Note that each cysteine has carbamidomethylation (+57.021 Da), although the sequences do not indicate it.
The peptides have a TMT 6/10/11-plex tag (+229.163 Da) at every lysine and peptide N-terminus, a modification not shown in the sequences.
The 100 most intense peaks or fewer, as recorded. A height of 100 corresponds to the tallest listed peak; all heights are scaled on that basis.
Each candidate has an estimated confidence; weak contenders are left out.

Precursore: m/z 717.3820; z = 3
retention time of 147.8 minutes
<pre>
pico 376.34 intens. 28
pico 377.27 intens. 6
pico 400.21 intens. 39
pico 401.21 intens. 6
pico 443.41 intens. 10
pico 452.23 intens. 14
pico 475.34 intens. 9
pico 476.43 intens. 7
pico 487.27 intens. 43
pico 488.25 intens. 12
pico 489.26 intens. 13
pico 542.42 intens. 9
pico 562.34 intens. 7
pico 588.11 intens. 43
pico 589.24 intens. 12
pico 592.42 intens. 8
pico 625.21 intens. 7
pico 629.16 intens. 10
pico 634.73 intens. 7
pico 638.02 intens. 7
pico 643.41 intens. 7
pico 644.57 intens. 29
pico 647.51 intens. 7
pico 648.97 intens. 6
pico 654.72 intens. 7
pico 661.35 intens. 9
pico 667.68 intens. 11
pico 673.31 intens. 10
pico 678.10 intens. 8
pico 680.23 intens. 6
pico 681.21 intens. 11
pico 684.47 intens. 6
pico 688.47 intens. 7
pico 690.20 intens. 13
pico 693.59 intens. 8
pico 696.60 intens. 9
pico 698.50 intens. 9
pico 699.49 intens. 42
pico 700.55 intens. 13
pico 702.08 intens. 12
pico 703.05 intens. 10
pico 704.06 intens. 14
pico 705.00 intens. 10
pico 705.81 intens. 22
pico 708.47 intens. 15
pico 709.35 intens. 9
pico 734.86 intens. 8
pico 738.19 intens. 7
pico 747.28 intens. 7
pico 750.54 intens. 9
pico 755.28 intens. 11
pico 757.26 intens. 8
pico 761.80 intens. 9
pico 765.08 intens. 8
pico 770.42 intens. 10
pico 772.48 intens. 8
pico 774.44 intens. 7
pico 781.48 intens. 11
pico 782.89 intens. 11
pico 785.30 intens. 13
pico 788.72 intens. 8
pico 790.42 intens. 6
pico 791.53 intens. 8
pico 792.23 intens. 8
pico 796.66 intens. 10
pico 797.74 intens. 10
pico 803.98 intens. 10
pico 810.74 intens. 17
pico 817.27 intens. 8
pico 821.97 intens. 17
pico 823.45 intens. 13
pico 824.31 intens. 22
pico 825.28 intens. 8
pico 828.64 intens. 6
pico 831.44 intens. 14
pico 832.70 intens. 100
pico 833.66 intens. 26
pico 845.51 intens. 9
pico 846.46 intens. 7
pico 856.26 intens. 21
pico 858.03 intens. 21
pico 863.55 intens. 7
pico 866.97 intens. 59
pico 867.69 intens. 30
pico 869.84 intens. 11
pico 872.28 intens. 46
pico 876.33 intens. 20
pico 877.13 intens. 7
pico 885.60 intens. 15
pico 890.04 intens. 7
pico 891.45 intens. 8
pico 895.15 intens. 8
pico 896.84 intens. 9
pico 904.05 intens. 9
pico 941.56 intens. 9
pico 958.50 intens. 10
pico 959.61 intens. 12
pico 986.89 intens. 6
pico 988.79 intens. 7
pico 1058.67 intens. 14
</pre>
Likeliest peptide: LMAQVLCELFQTSPQR 99%
PTMs: only the fixed ones
Share of listed intensity explained: 27%
Bond coverage: 6 of 15
Annotation:
mz,ion
400.21,y3
401.21,y3 isotope
487.27,y4
488.25,y4 isotope
588.11,y5 or b8²⁺
644.57,b9²⁺
673.31,b4
772.48,b5
832.70,b12²⁺
863.55,y7
866.97,b13-H2O²⁺
885.60,b6

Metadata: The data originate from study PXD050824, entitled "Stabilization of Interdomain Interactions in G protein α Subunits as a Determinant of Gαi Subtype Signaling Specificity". The sample was taken from Homo sapiens. The peptides come from proteins digested with trypsin. Acquisition: CID on Orbitrap Fusion. Low-resolution MS/MS; allow 0.5 m/z on fragment masses.